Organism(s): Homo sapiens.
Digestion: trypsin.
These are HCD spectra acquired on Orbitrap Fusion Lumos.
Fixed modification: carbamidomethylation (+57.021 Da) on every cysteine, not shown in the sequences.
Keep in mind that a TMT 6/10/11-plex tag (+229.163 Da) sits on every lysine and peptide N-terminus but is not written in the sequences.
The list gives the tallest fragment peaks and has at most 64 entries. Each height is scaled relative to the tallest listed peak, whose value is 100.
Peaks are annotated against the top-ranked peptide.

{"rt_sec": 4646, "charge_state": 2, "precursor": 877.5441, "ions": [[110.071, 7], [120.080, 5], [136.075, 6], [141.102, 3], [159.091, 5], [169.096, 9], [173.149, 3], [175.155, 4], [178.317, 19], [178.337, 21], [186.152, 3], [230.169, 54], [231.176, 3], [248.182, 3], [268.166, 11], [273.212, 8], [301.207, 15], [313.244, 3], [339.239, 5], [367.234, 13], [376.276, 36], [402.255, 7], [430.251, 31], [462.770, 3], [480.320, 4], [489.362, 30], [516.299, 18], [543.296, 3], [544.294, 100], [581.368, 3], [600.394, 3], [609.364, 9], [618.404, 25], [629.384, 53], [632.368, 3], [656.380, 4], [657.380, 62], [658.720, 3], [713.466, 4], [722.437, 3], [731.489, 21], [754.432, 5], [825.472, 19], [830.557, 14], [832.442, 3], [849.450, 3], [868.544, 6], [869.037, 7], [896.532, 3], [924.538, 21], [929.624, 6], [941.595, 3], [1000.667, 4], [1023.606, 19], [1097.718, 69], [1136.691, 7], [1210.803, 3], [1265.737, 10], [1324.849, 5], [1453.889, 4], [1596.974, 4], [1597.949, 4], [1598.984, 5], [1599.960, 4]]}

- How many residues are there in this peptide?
  The peptide is 12 residues long.

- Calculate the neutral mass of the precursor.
  1753.074 Da, from (m/z − 1.00728) × 2.

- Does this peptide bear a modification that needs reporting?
  Nope.

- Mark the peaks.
  376.276	y1 +K
489.362	y2 +I
618.404	y3 +E
731.489	y4 +I
830.557	y5 +V
929.624	y6 +V
1000.667	y7 +A
1097.718	y8 +P
1210.803	y9 +I
1324.849	y10 +N
1453.889	y11 +E
301.207	b1 +A
430.251	b2 +E
544.294	b3 +N
657.380	b4 +I
754.432	b5 +P
825.472	b6 +A
924.538	b7 +V
1023.606	b8 +V
1136.691	b9 +I
1265.737	b10 +E
600.394	y3-18
273.212	a1
402.255	a2
516.299	a3
629.384	a4
868.544	parent-18(2+)
869.037	parent-17(2+)
141.102	int PA-28
169.096	int PA
268.166	int PAV
367.234	int PAVV
480.320	int PAVVI
609.364	int PAVVIE
230.169	intact tag

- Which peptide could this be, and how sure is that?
  1. AENIPAVVIEIK | 99%

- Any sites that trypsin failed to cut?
  Zero.

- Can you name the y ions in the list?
  y1, y2, y3, y4, y5, y6, y7, y8, y9, y10 and y11.

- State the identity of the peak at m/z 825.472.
  Peak at m/z 825.472, assigned b6: the first 6 residues (AENIPA), charge 1+.

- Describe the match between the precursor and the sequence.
  Error in ppm: -1.1 (calculated m/z 877.5450).